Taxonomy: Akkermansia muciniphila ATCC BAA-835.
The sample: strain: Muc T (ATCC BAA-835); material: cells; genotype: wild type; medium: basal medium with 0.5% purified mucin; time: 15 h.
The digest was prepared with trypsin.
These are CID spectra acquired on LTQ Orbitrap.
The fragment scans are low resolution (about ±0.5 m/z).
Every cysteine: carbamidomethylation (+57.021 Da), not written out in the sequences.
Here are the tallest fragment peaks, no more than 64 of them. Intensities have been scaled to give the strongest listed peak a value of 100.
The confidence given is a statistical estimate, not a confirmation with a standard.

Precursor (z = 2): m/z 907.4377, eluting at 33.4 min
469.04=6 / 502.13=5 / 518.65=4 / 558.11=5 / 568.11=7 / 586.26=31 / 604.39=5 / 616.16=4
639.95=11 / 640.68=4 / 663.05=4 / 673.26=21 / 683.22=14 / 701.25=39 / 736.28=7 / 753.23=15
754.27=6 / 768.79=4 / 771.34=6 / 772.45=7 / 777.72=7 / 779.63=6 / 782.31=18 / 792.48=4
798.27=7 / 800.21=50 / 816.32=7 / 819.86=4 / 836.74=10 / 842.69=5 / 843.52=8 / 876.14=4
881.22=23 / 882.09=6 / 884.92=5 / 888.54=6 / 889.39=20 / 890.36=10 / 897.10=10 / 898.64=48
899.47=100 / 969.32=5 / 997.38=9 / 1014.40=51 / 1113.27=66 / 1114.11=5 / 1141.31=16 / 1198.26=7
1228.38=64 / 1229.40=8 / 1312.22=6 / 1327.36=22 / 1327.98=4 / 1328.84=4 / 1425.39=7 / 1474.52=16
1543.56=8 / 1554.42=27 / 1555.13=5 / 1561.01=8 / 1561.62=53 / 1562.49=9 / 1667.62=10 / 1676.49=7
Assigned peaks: y4 = 502.13, y5 = 616.16, y6 = 673.26, y8 = 899.47, y9 = 1014.40, y10 = 1113.27, y11 = 1228.38, y12 = 1327.36, y13 = 1474.52, y14 = 1561.62, y15 = 1676.49, b5 = 586.26, b6 = 701.25, b7 = 800.21, b10 = 1141.31, b11 = 1198.26, b12 = 1312.22, b13 = 1425.39, b14 = 1554.42, b15 = 1667.62, y8-H2O = 881.22, y9-NH3 = 997.38, y14-H2O = 1543.56, b4-H2O = 469.04, b5-H2O = 568.11, b6-H2O = 683.22, b7-H2O = 782.31, b8-H2O = 897.10, a5 = 558.11, precursor-H2O^2 = 898.64, y8-H2O isotope = 882.09, y10 isotope = 1114.11, y11 isotope = 1229.40, y14 isotope = 1562.49
Top hit: HDSFVDVDPEGNLELK (firm)
Elemental formula: C79H120N20O29; Intensity explained: 79%; Protein: Glutamine synthetase catalytic region (Amuc_1258, B2URJ8); Residues: 91-106; Observed mass: 1812.861 Da